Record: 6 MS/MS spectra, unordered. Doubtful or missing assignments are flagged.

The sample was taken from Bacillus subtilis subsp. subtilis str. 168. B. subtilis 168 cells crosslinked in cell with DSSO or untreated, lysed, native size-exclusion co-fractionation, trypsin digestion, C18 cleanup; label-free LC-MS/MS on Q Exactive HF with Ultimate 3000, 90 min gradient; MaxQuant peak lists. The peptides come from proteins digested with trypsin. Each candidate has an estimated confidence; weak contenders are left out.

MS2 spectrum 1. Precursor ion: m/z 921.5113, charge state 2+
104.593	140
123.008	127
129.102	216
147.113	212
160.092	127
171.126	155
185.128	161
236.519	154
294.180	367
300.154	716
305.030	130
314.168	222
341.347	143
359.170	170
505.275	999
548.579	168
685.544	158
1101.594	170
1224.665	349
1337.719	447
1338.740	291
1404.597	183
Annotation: [(147.113, "y1+"), (294.180, "y2+"), (505.275, "y4+"), (300.154, "b3+"), (1224.665, "b12+"), (129.102, "y1-H2O+"), (185.128, "int. AI"), (359.170, "int. PNF")]
Leading candidate: N(deam)AIIATGSRPIELPNFK [85%]; or other [15%]

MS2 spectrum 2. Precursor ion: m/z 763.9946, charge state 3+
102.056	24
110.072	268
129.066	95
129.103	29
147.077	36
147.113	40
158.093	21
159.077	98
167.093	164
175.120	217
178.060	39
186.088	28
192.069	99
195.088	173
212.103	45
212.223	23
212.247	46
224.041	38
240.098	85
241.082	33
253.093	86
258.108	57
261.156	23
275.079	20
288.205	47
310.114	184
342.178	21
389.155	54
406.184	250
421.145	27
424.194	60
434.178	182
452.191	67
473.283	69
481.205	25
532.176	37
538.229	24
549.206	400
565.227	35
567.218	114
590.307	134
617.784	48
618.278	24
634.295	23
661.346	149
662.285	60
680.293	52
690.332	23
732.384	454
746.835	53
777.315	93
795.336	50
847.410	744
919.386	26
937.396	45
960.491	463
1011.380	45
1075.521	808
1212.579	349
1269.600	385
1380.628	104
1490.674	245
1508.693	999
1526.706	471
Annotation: no assignments
Leading candidate: none found

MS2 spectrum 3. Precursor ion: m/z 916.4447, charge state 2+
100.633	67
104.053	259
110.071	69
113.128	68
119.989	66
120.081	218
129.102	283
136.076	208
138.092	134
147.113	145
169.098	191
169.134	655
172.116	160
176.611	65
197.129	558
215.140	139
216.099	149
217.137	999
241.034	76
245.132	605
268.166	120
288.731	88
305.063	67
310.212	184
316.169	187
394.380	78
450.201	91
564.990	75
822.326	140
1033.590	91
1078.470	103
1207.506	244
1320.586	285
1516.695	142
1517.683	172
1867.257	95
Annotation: [(147.113, "y1+"), (450.201, "y4+"), (822.326, "y7+"), (1078.470, "y9+"), (1207.506, "y10+"), (1320.586, "y11+"), (1516.695, "y13+"), (245.132, "b2+"), (316.169, "b3+"), (129.102, "y1-H2O+"), (217.137, "a2+"), (169.098, "int. AP"), (169.134, "int. PV-CO"), (197.129, "int. PV"), (268.166, "int. APV"), (310.212, "int. PVL"), (104.053, "imm M")]
Leading candidate: MIAPVLEE(me)LDQEMGDK [85%]; or other [15%]

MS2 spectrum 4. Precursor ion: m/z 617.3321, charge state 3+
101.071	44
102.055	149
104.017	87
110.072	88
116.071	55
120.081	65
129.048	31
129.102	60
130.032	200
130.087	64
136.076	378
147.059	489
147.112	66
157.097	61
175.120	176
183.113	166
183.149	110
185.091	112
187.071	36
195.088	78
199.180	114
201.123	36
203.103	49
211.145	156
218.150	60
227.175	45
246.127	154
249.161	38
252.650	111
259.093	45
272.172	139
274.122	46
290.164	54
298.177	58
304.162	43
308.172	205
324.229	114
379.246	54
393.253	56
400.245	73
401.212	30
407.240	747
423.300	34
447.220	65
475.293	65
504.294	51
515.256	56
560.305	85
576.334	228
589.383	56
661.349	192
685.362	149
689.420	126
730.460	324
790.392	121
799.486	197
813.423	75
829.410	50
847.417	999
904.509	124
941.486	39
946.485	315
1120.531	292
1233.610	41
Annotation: [(175.120, "y1+"), (304.162, "y2+"), (447.220, "y3+"), (560.305, "y4+"), (661.349, "y5+"), (790.392, "y6+"), (847.417, "y7+"), (946.485, "y8+"), (1120.531, "y9+"), (1233.610, "y10+"), (195.088, "b2+"), (308.172, "b3+"), (407.240, "b4+"), (504.294, "b5+"), (252.650, "b5++"), (730.460, "b7+"), (904.509, "b8+"), (829.410, "y7-H2O+"), (290.164, "b3-H2O+"), (379.246, "a4+"), (129.102, "int. VG-CO"), (157.097, "int. VG"), (183.149, "int. PI-CO"), (187.071, "int. GE"), (199.180, "int. II-CO"), (211.145, "int. PI"), (227.175, "int. II"), (246.127, "int. C[+71.0371]V-CO"), (274.122, "int. C[+71.0371]V"), (324.229, "int. PII"), (423.300, "int. IVPI"), (102.055, "imm E"), (110.072, "imm H")]
Leading candidate: HGIVPIIC[+71.0371]VGETLE[+14.0157]ER [40%]; or other [60%]

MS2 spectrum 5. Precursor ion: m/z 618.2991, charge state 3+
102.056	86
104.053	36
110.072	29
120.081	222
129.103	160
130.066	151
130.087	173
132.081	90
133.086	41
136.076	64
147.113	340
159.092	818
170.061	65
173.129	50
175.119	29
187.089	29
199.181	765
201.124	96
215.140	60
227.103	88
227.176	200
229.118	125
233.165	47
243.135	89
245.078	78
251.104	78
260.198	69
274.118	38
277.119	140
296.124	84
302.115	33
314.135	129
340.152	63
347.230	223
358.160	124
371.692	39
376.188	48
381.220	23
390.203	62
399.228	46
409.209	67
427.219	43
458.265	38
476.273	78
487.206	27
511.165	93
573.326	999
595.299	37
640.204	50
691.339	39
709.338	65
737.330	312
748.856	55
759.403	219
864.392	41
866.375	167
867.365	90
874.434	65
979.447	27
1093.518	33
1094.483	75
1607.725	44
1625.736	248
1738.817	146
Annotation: [(147.113, "y1+"), (260.198, "y2+"), (347.230, "y3+"), (476.273, "y4+"), (573.326, "y5+"), (759.403, "y6+"), (874.434, "y7+"), (227.176, "b2+"), (737.330, "b6+"), (866.375, "b7+"), (979.447, "b8+"), (1094.483, "b9+"), (129.103, "y1-H2O+"), (130.087, "y1-NH3+"), (458.265, "y4-H2O+"), (371.692, "y6-NH3++"), (199.181, "a2+"), (709.338, "a6+"), (173.129, "int. SI-CO"), (201.124, "int. SI"), (215.140, "int. LE-CO"), (227.103, "int. PE"), (229.118, "int. DL"), (243.135, "int. LE"), (274.118, "int. DW-CO"), (296.124, "int. PES-H2O"), (302.115, "int. DW"), (314.135, "int. PES"), (340.152, "int. DLE-H2O"), (358.160, "int. DLE"), (427.219, "int. PESI"), (487.206, "int. DLEE"), (511.165, "int. E(al)DLE"), (102.056, "imm E"), (159.092, "imm W")]
Leading candidate: LLEDLEELDWPESIK plus an aluminium ion in place of three protons (+23.958 Da), site not determined [90%]

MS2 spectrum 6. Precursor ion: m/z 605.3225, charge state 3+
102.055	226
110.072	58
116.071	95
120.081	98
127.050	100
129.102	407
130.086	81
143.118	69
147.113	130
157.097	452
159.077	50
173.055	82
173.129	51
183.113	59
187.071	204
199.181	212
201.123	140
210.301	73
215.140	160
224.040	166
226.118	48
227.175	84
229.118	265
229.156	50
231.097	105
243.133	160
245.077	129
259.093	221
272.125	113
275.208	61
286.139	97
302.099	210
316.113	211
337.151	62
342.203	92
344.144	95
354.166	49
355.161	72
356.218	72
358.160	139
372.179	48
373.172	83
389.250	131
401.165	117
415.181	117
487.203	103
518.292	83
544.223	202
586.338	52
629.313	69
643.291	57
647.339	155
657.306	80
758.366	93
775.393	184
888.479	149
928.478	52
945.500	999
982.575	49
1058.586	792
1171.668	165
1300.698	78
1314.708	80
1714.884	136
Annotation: [(147.113, "y1+"), (275.208, "y2+"), (389.250, "y3+"), (518.292, "y4+"), (647.339, "y5+"), (775.393, "y6+"), (888.479, "y7+"), (945.500, "y8+"), (1058.586, "y9+"), (1171.668, "y10+"), (586.338, "y10++"), (1714.884, "y15+"), (157.097, "b2+"), (272.125, "b3+"), (415.181, "b4+"), (643.291, "b6+"), (130.086, "y1-NH3+"), (758.366, "y6-NH3+"), (928.478, "y8-NH3+"), (129.102, "a2+"), (173.055, "int. GD"), (199.181, "int. II-CO"), (201.123, "int. VE-CO"), (215.140, "int. E(me)V-CO"), (227.175, "int. II"), (229.118, "int. VE"), (231.097, "int. DE(me)-CO"), (243.133, "int. E(me)V"), (259.093, "int. DE(me)"), (316.113, "int. GDE(me)"), (342.203, "int. VEI"), (354.166, "int. E(me)VE-H2O"), (356.218, "int. EII"), (358.160, "int. DE(me)V"), (372.179, "int. E(me)VE"), (487.203, "int. DE(me)VE"), (102.055, "imm E")]
Leading candidate: VGDE(me)VEIIGLQEENKK [35%]; or VGDEVE(me)IIGLQEENKK [30%]; or VGD(me)EVEIIGLQEENKK [20%]
These differ only in where the modification sits.